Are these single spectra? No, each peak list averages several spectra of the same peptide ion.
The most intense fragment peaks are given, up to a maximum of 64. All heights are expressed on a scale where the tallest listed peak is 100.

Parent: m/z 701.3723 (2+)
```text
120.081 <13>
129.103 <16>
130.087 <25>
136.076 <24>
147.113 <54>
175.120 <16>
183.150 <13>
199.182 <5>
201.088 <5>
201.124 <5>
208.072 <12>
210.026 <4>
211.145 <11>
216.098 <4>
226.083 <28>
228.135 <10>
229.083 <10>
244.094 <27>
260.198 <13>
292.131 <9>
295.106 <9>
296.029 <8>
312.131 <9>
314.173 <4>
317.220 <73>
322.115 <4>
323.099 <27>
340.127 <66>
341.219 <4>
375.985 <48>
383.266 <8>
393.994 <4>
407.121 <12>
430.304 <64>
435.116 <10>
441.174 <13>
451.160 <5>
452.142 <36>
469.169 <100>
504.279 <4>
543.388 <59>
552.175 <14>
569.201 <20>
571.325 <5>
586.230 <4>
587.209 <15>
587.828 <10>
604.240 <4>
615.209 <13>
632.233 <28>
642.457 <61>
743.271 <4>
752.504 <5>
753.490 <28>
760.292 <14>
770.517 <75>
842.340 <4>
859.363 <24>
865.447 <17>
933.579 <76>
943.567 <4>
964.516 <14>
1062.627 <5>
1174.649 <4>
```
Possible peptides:
1. Q(pyro)NNEYQVLLGIK (confident, 99%)
PTMs: cyclisation to pyroglutamate on Q1
Chemical formula: C63H100N16O20
Cleavages seen: 10 of 11
Protein's organism: Homo sapiens
Stretches of unproven order: Q1-N2
Peak assignments: 129.103: y1-H2O, 130.087: y1-NH3, 136.076: imm(Y), 147.113: y1, 208.072: b2-H2O, 216.098: internal NE-CO, 226.083: b2, 228.135: internal QV, 244.094: internal NE, 260.198: y2, 292.131: internal YQ, 312.131: a3, 317.220: y3, 322.115: b3-H2O, 323.099: b3-NH3, 340.127: b3, 341.219: internal QVL, 383.266: internal VLLG, 430.304: y4, 441.174: a4, 451.160: b4-H2O, 452.142: b4-NH3, 469.169: b4, 504.279: internal YQVL, 543.388: y5, 604.240: a5, 615.209: b5-NH3, 632.233: b5, 642.457: y6, 743.271: b6-NH3, 753.490: y7-NH3, 760.292: b6, 770.517: y7, 842.340: b7-NH3, 859.363: b7, 933.579: y8, 1062.627: y9

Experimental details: Sample species: Homo sapiens. Note that fragmentation was by HCD.